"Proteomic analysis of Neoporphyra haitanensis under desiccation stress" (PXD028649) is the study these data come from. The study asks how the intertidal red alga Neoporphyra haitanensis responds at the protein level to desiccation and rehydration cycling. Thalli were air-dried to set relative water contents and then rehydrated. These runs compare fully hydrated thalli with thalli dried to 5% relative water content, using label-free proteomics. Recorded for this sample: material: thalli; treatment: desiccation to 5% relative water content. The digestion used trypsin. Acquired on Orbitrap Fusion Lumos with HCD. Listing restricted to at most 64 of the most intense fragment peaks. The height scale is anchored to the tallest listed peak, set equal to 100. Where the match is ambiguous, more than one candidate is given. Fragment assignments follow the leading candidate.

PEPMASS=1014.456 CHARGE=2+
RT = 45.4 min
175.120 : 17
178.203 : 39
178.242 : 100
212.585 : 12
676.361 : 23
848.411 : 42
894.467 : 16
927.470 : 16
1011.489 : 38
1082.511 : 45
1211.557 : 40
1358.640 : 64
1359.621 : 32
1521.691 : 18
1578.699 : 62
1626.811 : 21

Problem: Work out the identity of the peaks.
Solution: y1 +R at 175.120, y6 at 676.361, y8 +GD at 848.411, y9 +Y at 1011.489, y10 +A at 1082.511, y11 +Q(+0.98) at 1211.557, y12 +F at 1358.640, y13 +Y at 1521.691, y14 +G at 1578.699

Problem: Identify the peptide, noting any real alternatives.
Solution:
1. GTGAYGYFQ(+0.98)AYGDESALTR, probability 99%

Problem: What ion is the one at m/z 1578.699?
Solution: At m/z 1578.699 the ion is y14, which denotes the last 14 residues (GYFQAYGDESALTR), charge 1+.